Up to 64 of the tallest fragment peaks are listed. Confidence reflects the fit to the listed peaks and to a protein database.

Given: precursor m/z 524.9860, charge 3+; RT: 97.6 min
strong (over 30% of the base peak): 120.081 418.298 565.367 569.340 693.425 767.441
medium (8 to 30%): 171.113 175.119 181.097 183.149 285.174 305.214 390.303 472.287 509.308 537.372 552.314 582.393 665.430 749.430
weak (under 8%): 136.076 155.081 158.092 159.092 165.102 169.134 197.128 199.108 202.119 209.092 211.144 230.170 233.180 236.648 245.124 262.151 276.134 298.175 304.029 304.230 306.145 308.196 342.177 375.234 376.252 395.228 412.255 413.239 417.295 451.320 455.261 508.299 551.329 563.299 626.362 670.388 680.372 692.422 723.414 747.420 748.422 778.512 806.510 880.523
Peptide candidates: {"[+304.2071]-LFQLPTPPLSR": "99%"}
PTMs: a TMTpro tag on the N-terminus; Monoisotopic mass: 1571.9360 Da; Cleavages seen: 10 of 10; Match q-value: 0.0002; Precursor neutral mass: 1571.936 Da
Identified fragments:
immonium F	120.081
y(1)-NH3	158.092
int(PT-CO)	171.113
y(1)	175.119
int(PT-H2O)	181.097
int(LP-CO)	183.149
int(PT)	199.108
int(LP)	211.144
y(4)++	236.648
y(2)-NH3	245.124
y(2)	262.151
int(FQ)	276.134
y(5)++	285.174
int(PLS)	298.175
whole tag	305.214
int(PPL)	308.196
y(3)	375.234
a(1)	390.303
int(PPLS)	395.228
b(1)	418.298
y(4)-NH3	455.261
y(4)	472.287
a(2)	537.372
y(5)-H2O	551.329
y(5)-NH3	552.314
b(2)	565.367
y(5)	569.340
a(3)	665.430
y(6)	670.388
b(3)	693.425
y(7)-H2O	749.430
y(7)	767.441
a(4)	778.512
b(4)	806.510
y(8)	880.523

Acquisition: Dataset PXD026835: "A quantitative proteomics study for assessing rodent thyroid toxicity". Organism of origin: Rattus norvegicus. Sample conditions: strain: Wistar (RjHan:WI), male; material: liver; fraction: 1. Digestion was done with trypsin. Instrument: Q Exactive HF; fragmentation: HCD.